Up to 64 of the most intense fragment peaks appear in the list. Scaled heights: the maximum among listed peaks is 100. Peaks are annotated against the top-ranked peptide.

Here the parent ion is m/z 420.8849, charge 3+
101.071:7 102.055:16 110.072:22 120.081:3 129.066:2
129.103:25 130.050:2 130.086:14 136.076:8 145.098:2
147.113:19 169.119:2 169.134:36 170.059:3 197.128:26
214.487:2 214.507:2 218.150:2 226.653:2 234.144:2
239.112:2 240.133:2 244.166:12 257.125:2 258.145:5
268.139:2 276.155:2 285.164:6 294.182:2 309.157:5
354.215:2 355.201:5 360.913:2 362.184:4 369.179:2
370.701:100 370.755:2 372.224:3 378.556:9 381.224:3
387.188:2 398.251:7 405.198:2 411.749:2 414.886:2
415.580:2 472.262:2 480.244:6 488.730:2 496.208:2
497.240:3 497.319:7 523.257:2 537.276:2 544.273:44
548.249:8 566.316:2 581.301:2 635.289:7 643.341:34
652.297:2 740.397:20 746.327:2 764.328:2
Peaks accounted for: 147.11 is y1 +K; 276.16 is y2 +E; 405.20 is y3 +E; 635.29 is y5 +TE; 764.33 is y6 +E; 285.16 is b2 +QR; 398.25 is b3 +L; 497.32 is b4 +V; 129.10 is y1-H2O; 130.09 is y1-NH3; 258.15 is y2-H2O; 387.19 is y3-H2O; 746.33 is y6-H2O; 268.14 is b2-NH3; 381.22 is b3-NH3; 355.20 is b6-H2O^2; 101.07 is a1; 414.89 is parent-H2O^3; 102.06 is immonium E
Possible identities:
* QRLVETEEEK	0.99
Modified residues: none
Chemical formula: C52H89N15O21
Precursor error: -2.3 ppm
Bonds covered: 7 of 9

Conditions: Biological source: Mus musculus. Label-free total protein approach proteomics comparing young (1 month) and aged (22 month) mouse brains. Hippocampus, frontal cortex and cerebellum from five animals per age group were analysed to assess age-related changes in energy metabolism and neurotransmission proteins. The sample: strain: C57BL/10J; extract: SDS lysate, MED FASP LysC and trypsin digest. Peptides were generated by digestion with trypsin. Setup: Q Exactive HF, HCD.